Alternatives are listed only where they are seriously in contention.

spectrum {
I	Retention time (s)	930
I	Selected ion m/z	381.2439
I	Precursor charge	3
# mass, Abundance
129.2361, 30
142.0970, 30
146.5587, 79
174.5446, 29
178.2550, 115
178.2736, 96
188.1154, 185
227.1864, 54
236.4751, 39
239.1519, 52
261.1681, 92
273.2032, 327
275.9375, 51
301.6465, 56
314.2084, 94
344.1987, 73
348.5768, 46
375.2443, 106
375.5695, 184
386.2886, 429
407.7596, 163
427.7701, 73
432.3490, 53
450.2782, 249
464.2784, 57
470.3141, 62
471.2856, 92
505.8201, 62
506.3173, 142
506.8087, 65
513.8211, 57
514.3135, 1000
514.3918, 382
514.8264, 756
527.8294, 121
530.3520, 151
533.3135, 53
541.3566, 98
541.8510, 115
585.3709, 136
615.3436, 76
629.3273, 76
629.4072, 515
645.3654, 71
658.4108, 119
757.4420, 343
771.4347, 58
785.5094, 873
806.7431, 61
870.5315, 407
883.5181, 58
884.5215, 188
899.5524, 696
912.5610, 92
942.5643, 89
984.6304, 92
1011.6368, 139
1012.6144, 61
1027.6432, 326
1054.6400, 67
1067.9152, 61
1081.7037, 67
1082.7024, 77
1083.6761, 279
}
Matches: {"VRIKDRNKL": 0.99}
Modifications: none
Theoretical neutral mass: 1140.7091 Da
Precursor error: +0.7 ppm
Bonds covered: 8 of 8
Organism: Homo sapiens
Precursor neutral mass: 1140.710 Da
Marked peaks: b(2)-NH3 at 239.1519 | c(2) at 273.2032 | p-H2O+++ at 375.2443 | p-NH3+++ at 375.5695 | c(3) at 386.2886 | c(7)++ at 450.2782 | b(8)++ at 505.8201 | z(8)++ at 513.8211 | z(4) at 514.3135 | c(4) at 514.3918 | c(5) at 629.4072 | y(5) at 645.3654 | z(6) at 757.4420 | c(6) at 785.5094 | z(7) at 870.5315 | c(7) at 899.5524 | c(8) at 1027.6432

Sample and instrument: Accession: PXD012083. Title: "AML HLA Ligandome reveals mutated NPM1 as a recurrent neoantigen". The sample comes from Homo sapiens. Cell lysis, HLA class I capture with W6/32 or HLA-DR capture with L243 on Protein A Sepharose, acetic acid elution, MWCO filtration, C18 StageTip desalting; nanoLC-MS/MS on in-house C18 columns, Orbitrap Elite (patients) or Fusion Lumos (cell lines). The sample: clinical group: acute myeloid leukemia; extract: HLA-bound peptides (immunoprecipitation). The peptides under study were measured in the absence of a protease digestion step. Fragmentation mode: EThcD.